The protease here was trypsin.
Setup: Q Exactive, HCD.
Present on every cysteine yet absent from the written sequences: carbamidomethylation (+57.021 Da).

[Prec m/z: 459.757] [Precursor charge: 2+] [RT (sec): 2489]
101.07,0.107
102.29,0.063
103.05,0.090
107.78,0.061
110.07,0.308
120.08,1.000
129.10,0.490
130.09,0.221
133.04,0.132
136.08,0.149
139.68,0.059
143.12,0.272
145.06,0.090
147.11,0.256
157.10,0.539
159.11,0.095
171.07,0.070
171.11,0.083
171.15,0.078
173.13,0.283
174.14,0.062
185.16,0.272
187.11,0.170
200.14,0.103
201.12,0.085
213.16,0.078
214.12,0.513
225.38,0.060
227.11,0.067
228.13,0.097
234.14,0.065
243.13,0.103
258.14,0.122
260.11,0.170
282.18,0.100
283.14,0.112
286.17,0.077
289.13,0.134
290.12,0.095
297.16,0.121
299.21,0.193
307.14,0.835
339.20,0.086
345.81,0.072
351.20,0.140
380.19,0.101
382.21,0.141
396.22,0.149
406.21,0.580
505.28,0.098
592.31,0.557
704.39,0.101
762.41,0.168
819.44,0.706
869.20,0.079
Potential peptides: {"VGGLSVVCK": "firm, 99%"}
Modified residues: only the fixed ones
Molecular formula: C39H71N11O12S
Backbone bonds with an ion: 8 of 8
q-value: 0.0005
Peak annotations: y1 147.11 | y2 307.14 | y3 406.21 | y4 505.28 | y5 592.31 | y8 819.44 | b2 157.10 | b3 214.12 | y1-NH3 130.09 | y2-H2O 289.13 | y2-NH3 290.12 | b5-H2O 396.22 | a2 129.10 | internal GL-CO 143.12 | internal SV-CO 159.11 | internal GL 171.11 | internal LS-CO 173.13 | internal SV 187.11 | internal LS 201.12 | internal GGL 228.13 | internal GLS 258.14 | internal VC 260.11 | internal SVV 286.17 | imm. C(cam) 133.04